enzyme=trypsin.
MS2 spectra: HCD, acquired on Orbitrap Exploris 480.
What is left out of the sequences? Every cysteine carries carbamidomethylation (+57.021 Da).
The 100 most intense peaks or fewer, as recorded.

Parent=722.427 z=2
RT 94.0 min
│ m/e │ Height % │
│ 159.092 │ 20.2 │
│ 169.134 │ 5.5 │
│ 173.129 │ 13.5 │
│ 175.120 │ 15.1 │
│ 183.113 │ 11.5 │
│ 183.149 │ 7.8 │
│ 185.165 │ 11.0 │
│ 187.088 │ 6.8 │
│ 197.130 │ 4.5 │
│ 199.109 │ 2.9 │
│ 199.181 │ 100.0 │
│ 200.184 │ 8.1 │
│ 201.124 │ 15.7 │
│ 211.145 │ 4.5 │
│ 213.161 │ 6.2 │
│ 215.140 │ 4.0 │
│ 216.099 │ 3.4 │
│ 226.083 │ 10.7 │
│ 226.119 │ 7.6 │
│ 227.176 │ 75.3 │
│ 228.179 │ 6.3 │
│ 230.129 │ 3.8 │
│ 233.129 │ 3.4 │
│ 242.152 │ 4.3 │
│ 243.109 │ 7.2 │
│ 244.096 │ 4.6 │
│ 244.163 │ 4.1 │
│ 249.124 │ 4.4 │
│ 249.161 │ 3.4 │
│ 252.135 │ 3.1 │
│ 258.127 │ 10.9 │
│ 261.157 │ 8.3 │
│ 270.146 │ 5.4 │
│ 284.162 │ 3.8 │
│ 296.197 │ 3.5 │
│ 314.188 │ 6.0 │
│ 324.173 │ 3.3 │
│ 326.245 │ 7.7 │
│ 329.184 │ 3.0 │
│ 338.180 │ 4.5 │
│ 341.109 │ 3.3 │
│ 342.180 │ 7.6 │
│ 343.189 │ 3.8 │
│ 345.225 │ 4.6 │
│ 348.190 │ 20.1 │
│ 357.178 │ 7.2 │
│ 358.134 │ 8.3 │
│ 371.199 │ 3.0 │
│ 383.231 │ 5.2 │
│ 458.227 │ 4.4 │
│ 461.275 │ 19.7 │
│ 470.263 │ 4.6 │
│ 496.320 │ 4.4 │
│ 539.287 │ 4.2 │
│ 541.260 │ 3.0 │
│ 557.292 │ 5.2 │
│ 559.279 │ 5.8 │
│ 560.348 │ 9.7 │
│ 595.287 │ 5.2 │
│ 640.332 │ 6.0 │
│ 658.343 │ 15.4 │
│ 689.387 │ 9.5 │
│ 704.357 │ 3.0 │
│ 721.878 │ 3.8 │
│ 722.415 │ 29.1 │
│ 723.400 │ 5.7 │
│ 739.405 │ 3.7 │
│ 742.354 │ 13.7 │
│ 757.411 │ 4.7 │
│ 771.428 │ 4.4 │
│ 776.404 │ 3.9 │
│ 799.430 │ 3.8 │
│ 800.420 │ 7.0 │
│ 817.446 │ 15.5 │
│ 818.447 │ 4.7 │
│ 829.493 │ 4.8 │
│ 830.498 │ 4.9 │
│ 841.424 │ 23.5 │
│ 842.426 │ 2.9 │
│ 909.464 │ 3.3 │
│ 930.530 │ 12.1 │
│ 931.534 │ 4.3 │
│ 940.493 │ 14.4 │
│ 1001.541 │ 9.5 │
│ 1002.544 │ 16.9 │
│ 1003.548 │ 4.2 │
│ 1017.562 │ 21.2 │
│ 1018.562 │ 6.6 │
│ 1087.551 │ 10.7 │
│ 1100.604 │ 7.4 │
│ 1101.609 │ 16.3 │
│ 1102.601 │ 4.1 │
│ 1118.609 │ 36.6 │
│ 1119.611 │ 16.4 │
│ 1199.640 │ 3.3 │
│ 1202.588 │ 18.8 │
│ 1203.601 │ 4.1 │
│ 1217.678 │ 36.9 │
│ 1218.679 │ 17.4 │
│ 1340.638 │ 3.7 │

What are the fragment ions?
| m/z | ion |
|---|---|
| 199.181 | a2 |
| 227.176 | b2 |
| 1217.678 | y11 |
| 1118.609 | y10 |
| 1017.562 | y9 |
| 348.190 | y3 |
| 461.275 | y4 |
| 1218.679 | y11 isotope |
| 1119.611 | y10 isotope |
| 201.124 | int VT |
| 817.446 | y7 |
| 173.129 | int VT-CO |
| 930.530 | y8 |
| 183.113 | int VT-H2O |
| 185.165 | int IV-CO |
| 560.348 | y5 |
| 689.387 | y6 |
| 261.157 | y2 |
| 200.184 | a2 isotope |
| 326.245 | b3 |
| 1100.604 | y10-H2O |
| 357.178 | int QEV |
| 800.420 | y7-NH3 |
| 1018.562 | y9 isotope |
| 228.179 | b2 isotope |
| 213.161 | int IV |
| 818.447 | y7 isotope |
| 470.263 | int IQEV |
| 496.320 | b5-H2O |
| 458.227 | int SIQE |
| 931.534 | y8 isotope |
| 242.152 | int IQ |
| 799.430 | y7-H2O |
| 329.184 | int SIQ |

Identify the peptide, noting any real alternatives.
IIVTSIQEVISNK
Reliability: 99%